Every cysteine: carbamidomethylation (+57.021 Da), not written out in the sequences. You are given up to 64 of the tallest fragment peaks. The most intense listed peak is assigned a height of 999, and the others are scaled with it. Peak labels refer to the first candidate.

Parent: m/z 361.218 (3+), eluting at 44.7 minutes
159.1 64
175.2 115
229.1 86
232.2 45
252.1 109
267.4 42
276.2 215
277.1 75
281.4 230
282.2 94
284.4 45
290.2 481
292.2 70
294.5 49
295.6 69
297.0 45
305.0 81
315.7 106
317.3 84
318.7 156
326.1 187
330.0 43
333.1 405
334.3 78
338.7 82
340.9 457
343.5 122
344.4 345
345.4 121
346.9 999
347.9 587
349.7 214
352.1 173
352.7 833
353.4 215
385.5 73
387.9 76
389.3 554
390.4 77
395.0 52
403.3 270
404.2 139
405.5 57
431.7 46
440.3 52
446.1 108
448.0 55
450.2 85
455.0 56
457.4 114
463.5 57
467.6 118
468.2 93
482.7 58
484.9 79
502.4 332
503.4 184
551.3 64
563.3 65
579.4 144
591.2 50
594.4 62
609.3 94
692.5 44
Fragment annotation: 276.2 (b2); 389.3 (b3); 502.4 (b4); 252.1 (b4^2); 315.7 (b5^2); 468.2 (y8^2 or b8^2); 390.4 (b3 isotope)
Peptide call: FKLLQASFK
ID confidence: medium

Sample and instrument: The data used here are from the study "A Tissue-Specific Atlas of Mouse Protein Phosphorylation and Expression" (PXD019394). Material from Mus musculus was analysed. For digestion, trypsin was used. Measured on LTQ Orbitrap (CID). The fragment scans are low resolution (about ±0.5 m/z).